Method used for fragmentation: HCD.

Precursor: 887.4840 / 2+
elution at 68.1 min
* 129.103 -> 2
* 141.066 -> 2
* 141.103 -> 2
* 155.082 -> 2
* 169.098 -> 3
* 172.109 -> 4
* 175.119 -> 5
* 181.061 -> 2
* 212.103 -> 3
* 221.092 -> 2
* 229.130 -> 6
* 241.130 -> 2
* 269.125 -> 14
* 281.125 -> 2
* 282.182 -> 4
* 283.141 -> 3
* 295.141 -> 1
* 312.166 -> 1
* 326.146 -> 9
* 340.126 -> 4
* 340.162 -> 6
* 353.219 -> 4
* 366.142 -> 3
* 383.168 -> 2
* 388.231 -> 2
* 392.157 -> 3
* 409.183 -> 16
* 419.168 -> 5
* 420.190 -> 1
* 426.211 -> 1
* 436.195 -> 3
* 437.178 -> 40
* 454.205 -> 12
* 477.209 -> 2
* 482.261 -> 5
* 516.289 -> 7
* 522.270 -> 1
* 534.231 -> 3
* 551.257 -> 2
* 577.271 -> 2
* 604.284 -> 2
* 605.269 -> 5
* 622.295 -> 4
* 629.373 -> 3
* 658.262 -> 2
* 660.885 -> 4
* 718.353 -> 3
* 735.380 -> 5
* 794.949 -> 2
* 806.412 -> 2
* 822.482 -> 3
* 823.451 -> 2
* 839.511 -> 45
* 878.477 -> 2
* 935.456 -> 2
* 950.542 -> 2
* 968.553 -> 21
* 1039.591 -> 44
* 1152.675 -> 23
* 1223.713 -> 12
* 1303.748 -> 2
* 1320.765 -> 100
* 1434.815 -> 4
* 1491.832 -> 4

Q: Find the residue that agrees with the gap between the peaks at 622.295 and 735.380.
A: The residue matching the gap of 113.085 is leucine or isoleucine (L/I), residue mass 113.084.

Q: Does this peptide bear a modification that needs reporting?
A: Nope.

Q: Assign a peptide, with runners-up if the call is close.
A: AGGPGNPALAEPLIQNVR [confident]

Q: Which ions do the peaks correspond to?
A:
y1 175.119
y3 388.231
y4 516.289
y5 629.373
y7 839.511
y8 968.553
y9 1039.591
y10 1152.675
y11 1223.713
y12 1320.765
y12(2+) 660.885
y13 1434.815
y14 1491.832
y15(2+) 794.949
y16(2+) 823.451
b4 283.141
b5 340.162
b6 454.205
b7 551.257
b8 622.295
b9 735.380
b10 806.412
b11 935.456
y7-17 822.482
y8-18 950.542
y12-17 1303.748
b6-18 436.195
b6-17 437.178
b7-17 534.231
b8-18 604.284
b8-17 605.269
b9-17 718.353
a5 312.166
a6 426.211
parent-18(2+) 878.477
int. PA-28 141.103
int. GP 155.082
int. PA 169.098
int. NP 212.103
int. PGN 269.125
int. PAL 282.182
int. GPGN 326.146
int. PALA 353.219
int. PALAE 482.261

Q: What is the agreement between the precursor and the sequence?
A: The error is +0.1 ppm, given a calculated m/z of 887.4839.